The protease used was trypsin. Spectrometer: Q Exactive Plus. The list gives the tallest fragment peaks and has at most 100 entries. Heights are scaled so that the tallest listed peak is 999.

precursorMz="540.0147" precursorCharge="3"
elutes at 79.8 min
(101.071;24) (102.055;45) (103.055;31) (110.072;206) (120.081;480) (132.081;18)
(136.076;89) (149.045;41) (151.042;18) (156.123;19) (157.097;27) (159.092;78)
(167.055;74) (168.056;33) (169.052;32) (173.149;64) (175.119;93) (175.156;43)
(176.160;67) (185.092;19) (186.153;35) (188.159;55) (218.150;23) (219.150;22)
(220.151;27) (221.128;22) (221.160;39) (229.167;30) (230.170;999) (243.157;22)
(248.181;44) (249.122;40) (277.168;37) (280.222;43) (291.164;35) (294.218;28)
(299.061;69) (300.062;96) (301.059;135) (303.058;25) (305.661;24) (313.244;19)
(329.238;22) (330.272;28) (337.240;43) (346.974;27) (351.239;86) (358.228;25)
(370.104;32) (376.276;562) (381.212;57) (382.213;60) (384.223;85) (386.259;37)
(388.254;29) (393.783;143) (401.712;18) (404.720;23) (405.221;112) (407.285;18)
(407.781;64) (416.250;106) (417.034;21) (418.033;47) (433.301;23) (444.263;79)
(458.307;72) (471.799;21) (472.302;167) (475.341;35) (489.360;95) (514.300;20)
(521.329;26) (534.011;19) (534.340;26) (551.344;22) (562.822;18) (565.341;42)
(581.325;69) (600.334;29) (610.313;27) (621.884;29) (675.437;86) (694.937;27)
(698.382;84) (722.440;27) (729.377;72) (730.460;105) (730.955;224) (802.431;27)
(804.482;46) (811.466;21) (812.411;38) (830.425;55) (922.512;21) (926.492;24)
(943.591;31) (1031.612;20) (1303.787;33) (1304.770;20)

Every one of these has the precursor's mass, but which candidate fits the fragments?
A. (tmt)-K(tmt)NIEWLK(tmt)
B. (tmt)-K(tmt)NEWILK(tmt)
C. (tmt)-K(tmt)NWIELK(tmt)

A, which is (tmt)-K(tmt)NIEWLK(tmt). Matched b and y ions by option: 12 for A, 7 for B and 7 for C.

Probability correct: 99%
Peak assignments:
mz,ion
376.276,y1
489.360,y2
675.437,y3
804.482,y4
1031.612,y6
294.218,b1²⁺
351.239,b2²⁺
407.781,b3²⁺
943.591,b4
472.302,b4²⁺
565.341,b5²⁺
621.884,b6²⁺
534.011,parent-H2O³⁺
534.340,parent-NH3³⁺
102.055,immonium E
159.092,immonium W
230.170,whole tag